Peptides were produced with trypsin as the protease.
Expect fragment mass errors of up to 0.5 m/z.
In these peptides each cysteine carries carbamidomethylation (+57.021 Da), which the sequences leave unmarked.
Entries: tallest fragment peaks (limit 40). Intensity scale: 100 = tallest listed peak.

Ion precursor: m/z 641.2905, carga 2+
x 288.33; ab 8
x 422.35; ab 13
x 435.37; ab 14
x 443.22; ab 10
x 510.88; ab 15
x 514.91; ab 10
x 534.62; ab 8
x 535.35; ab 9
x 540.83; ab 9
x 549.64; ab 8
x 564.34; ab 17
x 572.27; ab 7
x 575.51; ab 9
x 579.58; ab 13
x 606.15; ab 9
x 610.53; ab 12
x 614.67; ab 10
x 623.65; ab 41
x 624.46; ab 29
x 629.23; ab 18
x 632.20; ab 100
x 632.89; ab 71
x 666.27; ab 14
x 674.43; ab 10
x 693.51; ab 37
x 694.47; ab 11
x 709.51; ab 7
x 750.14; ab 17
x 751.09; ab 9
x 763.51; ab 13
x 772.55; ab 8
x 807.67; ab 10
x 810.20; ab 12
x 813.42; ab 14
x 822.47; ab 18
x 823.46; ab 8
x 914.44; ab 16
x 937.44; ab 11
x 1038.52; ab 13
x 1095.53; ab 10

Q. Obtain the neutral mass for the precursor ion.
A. 1280.566 Da; that is (m/z − 1.00728) times 2.

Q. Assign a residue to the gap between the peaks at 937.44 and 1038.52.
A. They sit 101.08 apart, and that matches threonine (T) (residue mass 101.05).

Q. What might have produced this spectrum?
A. WGTDEEEFIR
Assignment confidence: secure, 99%
Other contenders: none found

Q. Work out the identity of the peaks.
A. y2 = 288.33, y3 = 435.37, y4 = 564.34, b5-NH3 = 572.27, prec-H2O++ = 632.20, y5 = 693.51, y5 isotope = 694.47, y6 = 822.47, y6 isotope = 823.46, y7 = 937.44, y8 = 1038.52, y9 = 1095.53

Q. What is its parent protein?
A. Annexin (A0A8W8IQE1), residues 477 to 486 (other genes whose proteins hold it: 4).